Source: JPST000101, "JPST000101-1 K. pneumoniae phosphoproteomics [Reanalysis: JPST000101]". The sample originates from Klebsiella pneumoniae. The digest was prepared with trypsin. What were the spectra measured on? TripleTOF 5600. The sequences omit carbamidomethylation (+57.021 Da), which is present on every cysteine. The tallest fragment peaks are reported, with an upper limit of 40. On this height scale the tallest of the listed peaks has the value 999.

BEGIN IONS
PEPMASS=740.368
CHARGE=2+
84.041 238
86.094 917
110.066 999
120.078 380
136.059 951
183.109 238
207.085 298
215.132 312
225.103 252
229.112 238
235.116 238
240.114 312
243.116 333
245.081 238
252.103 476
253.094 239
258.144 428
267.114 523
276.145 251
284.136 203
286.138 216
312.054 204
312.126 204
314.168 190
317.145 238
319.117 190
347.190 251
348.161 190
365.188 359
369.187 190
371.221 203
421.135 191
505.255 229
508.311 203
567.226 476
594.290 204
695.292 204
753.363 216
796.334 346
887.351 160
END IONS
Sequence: SAVIEAITQCMEK, probability 90%
Mods: only the fixed ones | Theoretical neutral mass: 1478.7109 Da | Share of listed intensity explained: 19% | Backbone bonds with an ion: 4 of 12 | Observed mass: 1478.721 Da | Order not shown by the fragments: S1-V3, I4-I7, C10-K13
Peak assignments: {"86.094": "Imm-L/I", "258.144": "b3", "567.226": "y4", "695.292": "y5", "796.334": "y6"}